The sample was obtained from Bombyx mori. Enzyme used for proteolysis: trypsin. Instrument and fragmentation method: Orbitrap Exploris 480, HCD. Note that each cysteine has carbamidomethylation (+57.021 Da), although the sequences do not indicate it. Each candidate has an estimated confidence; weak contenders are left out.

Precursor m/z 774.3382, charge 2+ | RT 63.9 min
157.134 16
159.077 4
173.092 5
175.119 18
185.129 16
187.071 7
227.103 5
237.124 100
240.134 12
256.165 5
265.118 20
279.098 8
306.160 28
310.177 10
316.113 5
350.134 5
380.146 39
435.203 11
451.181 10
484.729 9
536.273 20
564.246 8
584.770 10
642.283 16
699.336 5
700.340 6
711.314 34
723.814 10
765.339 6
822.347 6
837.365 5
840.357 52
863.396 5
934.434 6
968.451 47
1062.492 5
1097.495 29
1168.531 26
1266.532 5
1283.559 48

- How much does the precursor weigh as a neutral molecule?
  Multiplying (m/z − 1.00728) by 2 gives a neutral mass of 1546.662 Da.

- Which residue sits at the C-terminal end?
  Arginine, written R.

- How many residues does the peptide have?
  12 amino acid residues.

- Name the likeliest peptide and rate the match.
  TYDAEKEFEEMR
Confidence: 0.99

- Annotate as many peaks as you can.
  m/z 159.08: DA-CO internal
m/z 175.12: y1
m/z 187.07: DA internal
m/z 237.12: a2
m/z 265.12: b2
m/z 279.10: YD internal
m/z 306.16: y2
m/z 316.11: DAE internal
m/z 350.13: YDA internal
m/z 380.15: b3
m/z 435.20: y3
m/z 451.18: b4
m/z 484.73: y7(2+)
m/z 564.25: y4
m/z 584.77: y9(2+)
m/z 642.28: y10(2+)
m/z 711.31: y5
m/z 723.81: y11(2+)
m/z 765.34: p-H2O(2+)
m/z 822.35: y6-H2O
m/z 837.37: b7
m/z 840.36: y6
m/z 968.45: y7
m/z 1097.50: y8
m/z 1168.53: y9
m/z 1266.53: y10-NH3
m/z 1283.56: y10

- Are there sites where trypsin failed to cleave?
  Yes, 1; the enzyme did not cut after K6.

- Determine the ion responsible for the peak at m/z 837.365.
  m/z 837.365 = b7; the first 7 residues (TYDAEKE), charge 1+.

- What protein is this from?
  Mitochondrial cytochrome c oxidase subunit VIc/VIIs domain-containing protein (A0A8R1WK62), residues 59 to 70.

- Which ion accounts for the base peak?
  For m/z 237.124, the assignment is a2: the first 2 residues (TY), charge 1+, minus CO.